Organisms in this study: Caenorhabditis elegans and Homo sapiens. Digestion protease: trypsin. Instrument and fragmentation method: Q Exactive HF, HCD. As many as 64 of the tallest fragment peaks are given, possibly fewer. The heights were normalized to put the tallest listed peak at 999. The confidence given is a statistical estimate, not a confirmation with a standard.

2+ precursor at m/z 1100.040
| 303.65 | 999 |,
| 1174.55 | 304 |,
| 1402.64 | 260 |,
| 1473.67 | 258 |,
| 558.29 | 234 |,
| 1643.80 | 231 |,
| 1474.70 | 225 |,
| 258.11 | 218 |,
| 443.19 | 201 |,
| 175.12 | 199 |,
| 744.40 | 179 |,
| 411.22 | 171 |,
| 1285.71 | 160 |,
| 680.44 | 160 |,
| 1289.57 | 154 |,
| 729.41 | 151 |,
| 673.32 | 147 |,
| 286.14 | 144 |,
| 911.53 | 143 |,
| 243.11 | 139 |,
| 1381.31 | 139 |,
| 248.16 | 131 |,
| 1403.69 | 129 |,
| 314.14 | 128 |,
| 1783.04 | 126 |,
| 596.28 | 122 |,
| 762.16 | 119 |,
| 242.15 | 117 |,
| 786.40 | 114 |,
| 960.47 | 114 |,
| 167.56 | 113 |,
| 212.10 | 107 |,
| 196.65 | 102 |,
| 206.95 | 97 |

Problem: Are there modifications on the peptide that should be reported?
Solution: None.

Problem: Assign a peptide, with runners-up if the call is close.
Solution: ANQELGLALDSWDLDFYTK
Confidence: 0.90

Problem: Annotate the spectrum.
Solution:
242.15 int(GLA)
248.16 y2
314.14 b3
411.22 y3
443.19 b4
558.29 y4
596.28 b6-17
673.32 y5
786.40 y6
1174.55 y9
1289.57 y10
1402.64 y11
1473.67 y12
1643.80 y14

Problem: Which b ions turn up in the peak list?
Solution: b3 and b4.

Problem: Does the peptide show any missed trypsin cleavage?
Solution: There are none.

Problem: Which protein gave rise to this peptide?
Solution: Phosphoribosylformylglycinamidine synthase (PFAS, O15067, Homo sapiens), residues 187 to 205.